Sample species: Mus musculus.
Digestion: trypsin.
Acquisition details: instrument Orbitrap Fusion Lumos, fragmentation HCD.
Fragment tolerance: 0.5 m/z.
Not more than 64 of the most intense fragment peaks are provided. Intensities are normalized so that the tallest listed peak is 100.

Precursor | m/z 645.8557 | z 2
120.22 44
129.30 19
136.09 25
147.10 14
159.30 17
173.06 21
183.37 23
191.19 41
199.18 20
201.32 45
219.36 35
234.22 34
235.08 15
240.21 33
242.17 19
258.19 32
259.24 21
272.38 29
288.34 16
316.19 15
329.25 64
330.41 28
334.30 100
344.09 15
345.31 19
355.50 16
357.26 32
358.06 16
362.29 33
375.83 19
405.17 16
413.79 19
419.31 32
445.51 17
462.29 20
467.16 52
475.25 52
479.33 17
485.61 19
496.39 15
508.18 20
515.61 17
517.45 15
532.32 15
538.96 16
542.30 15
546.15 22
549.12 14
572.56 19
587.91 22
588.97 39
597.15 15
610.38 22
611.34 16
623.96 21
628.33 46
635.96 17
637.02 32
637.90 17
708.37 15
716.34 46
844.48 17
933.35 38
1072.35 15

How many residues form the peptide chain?
Its length is 11 residues.

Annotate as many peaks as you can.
{"120.22": "imm. F", "147.10": "y1", "191.19": "a2", "201.32": "b2-H2O", "219.36": "b2", "234.22": "y2", "316.19": "b3-H2O", "334.30": "b3", "345.31": "y3-NH3", "362.29": "y3", "419.31": "a4", "475.25": "y4", "479.33": "y8^2+", "610.38": "y10^2+", "637.02": "p-H2O^2+", "716.34": "y6", "844.48": "y7"}

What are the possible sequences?
AFDLQQILQSK (prob. 99%)